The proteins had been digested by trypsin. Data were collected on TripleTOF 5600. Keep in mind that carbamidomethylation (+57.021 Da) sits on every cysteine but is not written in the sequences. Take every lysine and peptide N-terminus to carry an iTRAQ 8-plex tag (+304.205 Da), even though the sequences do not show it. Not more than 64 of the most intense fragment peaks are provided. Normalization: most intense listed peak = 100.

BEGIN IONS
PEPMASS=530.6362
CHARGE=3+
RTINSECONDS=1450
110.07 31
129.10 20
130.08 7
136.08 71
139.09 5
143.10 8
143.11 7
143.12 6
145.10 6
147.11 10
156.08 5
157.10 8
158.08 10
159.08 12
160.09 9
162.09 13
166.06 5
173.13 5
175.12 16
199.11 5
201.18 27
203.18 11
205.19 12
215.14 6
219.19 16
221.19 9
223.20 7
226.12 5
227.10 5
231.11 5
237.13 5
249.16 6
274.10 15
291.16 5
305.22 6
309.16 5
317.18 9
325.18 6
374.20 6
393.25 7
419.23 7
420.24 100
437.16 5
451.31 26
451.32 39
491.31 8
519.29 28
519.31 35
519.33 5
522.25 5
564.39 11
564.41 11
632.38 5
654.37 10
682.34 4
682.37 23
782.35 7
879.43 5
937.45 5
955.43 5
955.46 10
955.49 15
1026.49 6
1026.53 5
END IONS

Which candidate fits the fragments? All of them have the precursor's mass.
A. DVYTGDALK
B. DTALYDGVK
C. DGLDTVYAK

A. Matched b and y ion counts: 7 for A, 2 for B and 2 for C.

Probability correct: 99%
Matched peaks:
y1: 451.32
y2: 564.41
b1: 420.24
b2: 519.31
b3: 682.37
b6: 955.46
b7: 1026.49
b6-H2O: 937.45
a2: 491.31
a3: 654.37
int. TGD: 274.10
int. YTGD: 437.16
Imm-Y: 136.08